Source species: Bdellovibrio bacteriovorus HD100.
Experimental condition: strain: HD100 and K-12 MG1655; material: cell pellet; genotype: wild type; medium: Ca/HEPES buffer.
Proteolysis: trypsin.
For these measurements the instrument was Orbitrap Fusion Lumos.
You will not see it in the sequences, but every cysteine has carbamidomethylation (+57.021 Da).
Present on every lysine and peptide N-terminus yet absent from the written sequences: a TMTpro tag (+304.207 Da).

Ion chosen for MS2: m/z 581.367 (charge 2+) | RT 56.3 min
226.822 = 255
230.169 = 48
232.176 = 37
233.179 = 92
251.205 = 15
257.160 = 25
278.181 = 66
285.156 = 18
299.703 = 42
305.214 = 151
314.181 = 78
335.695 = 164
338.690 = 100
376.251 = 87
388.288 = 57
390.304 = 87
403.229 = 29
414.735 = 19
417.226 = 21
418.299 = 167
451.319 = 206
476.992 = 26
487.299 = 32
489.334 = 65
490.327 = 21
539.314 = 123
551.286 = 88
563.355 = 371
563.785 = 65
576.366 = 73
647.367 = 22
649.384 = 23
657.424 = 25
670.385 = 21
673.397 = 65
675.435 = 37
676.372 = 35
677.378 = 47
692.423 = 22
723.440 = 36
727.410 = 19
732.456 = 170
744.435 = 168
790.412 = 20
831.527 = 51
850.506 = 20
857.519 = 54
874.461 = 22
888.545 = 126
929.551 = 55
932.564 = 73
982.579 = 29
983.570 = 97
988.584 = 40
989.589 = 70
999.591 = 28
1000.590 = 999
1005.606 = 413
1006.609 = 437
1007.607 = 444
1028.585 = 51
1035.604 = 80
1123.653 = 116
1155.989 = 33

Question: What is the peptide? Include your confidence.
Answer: IASVGVGVR
Confidence in the match: 99%

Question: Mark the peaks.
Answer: y5 487.299, y7 673.397, y8 744.435, b1 418.299, b2 489.334, b3 576.366, b4 675.435, b5 732.456, b6 831.527, b7 888.545, y2-NH3 257.160, y3-NH3 314.181, y8-NH3 727.410, b4-H2O 657.424, a1 390.304, intact tag 305.214